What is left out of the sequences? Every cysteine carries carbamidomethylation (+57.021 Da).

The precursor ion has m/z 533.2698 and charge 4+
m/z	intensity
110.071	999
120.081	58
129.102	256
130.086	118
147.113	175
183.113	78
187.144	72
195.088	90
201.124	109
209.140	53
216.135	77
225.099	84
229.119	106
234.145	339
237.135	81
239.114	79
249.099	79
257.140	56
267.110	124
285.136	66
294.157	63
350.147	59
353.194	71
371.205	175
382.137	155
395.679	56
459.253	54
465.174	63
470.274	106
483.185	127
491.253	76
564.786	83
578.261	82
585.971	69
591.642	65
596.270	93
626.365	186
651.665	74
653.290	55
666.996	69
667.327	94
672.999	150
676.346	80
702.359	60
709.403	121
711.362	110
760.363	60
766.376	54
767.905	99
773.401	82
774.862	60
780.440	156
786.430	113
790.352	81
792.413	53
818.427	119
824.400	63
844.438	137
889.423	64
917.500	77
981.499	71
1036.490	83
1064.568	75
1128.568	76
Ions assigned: y1 +K at 147.113; y2 +S at 234.145; y3 +H at 371.205; y4 +V at 470.274; y6 +GV at 626.365; y7 +M(+15.99) at 773.401; y8 +A at 844.438; y9 +H at 981.499; y9²⁺ at 491.253; y10 +F at 1128.568; y10²⁺ at 564.786; y13²⁺ +GHV at 711.362; y14²⁺ +I at 767.905; y15²⁺ +T at 818.427; y16³⁺ +H at 591.642; y18³⁺ +DE at 672.999; b2 +ID at 229.119; b5 +EHT at 596.270; b7 +IG at 766.376; y1-H2O at 129.102; y1-NH3 at 130.086; y2-H2O at 216.135; y3-H2O at 353.194; y7-CH4SO at 709.403; y8-CH4SO at 780.440; y9-CH4SO at 917.500; y9-CH4SO²⁺ at 459.253; y10-CH4SO at 1064.568; y13-H2O²⁺ at 702.359; y15-CH4SO²⁺ at 786.430; b5-H2O at 578.261; a2 at 201.124; internal GH at 195.088; internal HV-CO at 209.140; internal HS at 225.099; internal HV at 237.135; internal HT at 239.114; internal EH-H2O at 249.099; internal FH-CO at 257.140; internal EH at 267.110; internal FH at 285.136; internal GHV at 294.157; internal DEH at 382.137; internal DEHT at 483.185; imm. H at 110.071; imm. F at 120.081
Rank 1: IDEHTIGHVFHAM(+15.99)GVVHSK
Confidence: almost certain, 99%
Next best: none close
Theoretical neutral mass: 2129.0476 Da | Error: +1.1 ppm | Intensity explained: 82% | Bond coverage: 16 of 18

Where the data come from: The material is from Borreliella burgdorferi. Sample conditions: run type: fraction series; strain: B31-5A4; extract: total proteome, high pH reversed-phase fractionation; fraction: fraction 12.